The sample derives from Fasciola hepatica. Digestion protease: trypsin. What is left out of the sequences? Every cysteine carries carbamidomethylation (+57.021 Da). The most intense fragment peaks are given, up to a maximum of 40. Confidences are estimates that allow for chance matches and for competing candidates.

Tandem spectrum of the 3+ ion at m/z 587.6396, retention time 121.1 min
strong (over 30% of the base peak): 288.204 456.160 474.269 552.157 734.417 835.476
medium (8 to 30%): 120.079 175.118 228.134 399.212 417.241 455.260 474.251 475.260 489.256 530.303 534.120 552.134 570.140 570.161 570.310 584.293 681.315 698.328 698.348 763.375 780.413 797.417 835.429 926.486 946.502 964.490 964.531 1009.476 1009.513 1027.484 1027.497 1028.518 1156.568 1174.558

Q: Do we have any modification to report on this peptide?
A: No modifications to list.

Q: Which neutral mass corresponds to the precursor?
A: Taking the proton mass 1.00728 off the m/z and then multiplying by 3 gives 1759.897 Da.

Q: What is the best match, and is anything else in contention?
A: LNVQENVETFLGELR (highly likely)

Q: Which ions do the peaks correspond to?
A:
* 474.27 = y4
* 835.48 = y7
* 288.20 = y2
* 734.42 = y6
* 797.42 = b7
* 946.50 = y8-18
* 1174.56 = b10
* 698.35 = b6
* 474.25 = y8-17^2
* 1009.51 = b9-18
* 1156.57 = b10-18
* 228.13 = b2
* 584.29 = b5
* 455.26 = b4
* 120.08 = F immonium
* 1027.50 = b9
* 681.32 = b6-17
* 417.24 = y3
* 175.12 = y1

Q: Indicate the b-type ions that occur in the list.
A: b2, b4, b5, b6, b7, b9 and b10.

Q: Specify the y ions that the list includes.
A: y1, y2, y3, y4, y6 and y7.